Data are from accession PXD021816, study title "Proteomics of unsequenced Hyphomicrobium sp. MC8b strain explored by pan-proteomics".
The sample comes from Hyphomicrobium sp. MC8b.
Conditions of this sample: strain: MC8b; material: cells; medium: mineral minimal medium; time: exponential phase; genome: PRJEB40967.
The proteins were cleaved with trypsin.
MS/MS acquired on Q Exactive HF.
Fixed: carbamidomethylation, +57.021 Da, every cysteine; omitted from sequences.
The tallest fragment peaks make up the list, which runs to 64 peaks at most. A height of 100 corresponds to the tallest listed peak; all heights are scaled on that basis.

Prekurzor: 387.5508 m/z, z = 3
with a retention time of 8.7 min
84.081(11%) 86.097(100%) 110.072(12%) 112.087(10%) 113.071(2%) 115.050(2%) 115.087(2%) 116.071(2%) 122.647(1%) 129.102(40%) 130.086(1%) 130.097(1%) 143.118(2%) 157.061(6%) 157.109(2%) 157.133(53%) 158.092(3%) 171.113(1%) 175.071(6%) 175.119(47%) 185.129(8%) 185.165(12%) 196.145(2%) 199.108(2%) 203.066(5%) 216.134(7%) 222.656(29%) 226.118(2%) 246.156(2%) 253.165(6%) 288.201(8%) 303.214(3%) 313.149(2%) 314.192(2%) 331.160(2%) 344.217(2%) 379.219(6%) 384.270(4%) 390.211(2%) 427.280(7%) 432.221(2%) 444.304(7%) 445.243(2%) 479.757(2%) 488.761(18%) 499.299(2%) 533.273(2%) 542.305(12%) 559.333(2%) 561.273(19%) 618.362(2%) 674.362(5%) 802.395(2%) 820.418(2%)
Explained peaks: 175.119 is y1; 444.304 is y3; 222.656 is y3 2+; 559.333 is y4; 344.217 is y5 2+; 445.243 is y7 2+; 488.761 is y8 2+; 185.129 is b2; 157.109 is y1-H2O; 158.092 is y1-NH3; 314.192 is y2-NH3; 427.280 is y3-NH3; 542.305 is y4-NH3; 379.219 is y6-NH3 2+; 479.757 is y8-H2O 2+; 157.133 is a2; 175.071 is internal SD-CO; 203.066 is internal SD; 216.134 is internal SK; 313.149 is internal DSK-H2O; 331.160 is internal DSK; 84.081 is imm(K-NH3); 86.097 is imm(L/I); 112.087 is imm(R-NH3)
Best hit: ALSDSKDIRR
Probability correct: 99%
Precursor mass error: -0.3 ppm; Explained intensity: 70%; Bond coverage: 6 of 9; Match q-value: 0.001; Order not fixed by the main ion series: A1-L2, D4-S5, I8-R9